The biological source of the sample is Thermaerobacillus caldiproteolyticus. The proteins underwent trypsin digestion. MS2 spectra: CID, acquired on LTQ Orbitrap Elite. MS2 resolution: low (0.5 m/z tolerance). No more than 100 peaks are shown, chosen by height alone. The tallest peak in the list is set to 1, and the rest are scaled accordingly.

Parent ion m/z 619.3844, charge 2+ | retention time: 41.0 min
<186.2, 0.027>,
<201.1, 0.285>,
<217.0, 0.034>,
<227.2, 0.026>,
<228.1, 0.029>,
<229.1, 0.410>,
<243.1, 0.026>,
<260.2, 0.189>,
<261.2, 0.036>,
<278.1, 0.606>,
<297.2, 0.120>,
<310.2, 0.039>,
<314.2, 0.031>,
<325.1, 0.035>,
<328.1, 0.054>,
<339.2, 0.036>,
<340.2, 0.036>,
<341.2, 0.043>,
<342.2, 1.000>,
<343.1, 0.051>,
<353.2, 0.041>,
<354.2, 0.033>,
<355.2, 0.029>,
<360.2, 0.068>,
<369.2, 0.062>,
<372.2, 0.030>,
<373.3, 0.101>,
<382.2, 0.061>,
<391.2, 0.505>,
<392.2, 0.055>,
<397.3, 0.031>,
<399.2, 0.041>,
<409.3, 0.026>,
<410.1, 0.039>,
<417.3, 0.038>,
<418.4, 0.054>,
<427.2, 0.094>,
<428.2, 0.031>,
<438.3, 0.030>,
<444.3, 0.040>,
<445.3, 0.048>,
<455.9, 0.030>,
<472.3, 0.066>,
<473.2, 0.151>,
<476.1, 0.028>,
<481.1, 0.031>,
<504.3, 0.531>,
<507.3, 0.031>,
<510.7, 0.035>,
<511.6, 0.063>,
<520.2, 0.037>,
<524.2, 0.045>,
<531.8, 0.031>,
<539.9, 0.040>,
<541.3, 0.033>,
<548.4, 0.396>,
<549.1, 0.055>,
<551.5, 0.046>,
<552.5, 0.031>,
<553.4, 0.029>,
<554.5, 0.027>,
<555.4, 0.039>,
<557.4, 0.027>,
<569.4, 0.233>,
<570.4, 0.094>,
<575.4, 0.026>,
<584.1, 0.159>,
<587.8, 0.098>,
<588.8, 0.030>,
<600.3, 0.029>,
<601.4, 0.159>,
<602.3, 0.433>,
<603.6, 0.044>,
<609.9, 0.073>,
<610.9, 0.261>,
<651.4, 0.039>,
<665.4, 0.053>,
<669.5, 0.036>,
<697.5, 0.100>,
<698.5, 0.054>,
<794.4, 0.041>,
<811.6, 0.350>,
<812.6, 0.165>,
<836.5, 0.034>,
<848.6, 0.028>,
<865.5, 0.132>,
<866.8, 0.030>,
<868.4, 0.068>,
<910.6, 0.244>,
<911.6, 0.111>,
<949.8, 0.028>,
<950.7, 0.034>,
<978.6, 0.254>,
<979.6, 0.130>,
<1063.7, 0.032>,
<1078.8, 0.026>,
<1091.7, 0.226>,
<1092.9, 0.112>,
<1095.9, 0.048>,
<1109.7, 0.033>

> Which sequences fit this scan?
  AAGQVNKPVLLK [almost certain, 99%]

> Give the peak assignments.
260.2: y2, 310.2: b4-H2O, 328.1: b4, 373.3: y3, 399.2: a5, 409.3: b5-H2O, 410.1: b5-NH3, 427.2: b5, 428.2: b5 isotope, 472.3: y4, 524.2: b6-NH3, 541.3: b6, 548.4: y10++, 569.4: y5, 570.4: y5 isotope, 584.1: y11++, 651.4: b7-H2O, 669.5: b7, 697.5: y6, 698.5: y6 isotope, 811.6: y7, 812.6: y7 isotope, 865.5: b9, 910.6: y8, 911.6: y8 isotope, 978.6: b10, 979.6: b10 isotope, 1091.7: b11, 1092.9: b11 isotope

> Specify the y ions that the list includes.
y2, y3, y4, y5, y6, y7, y8, y10 and y11.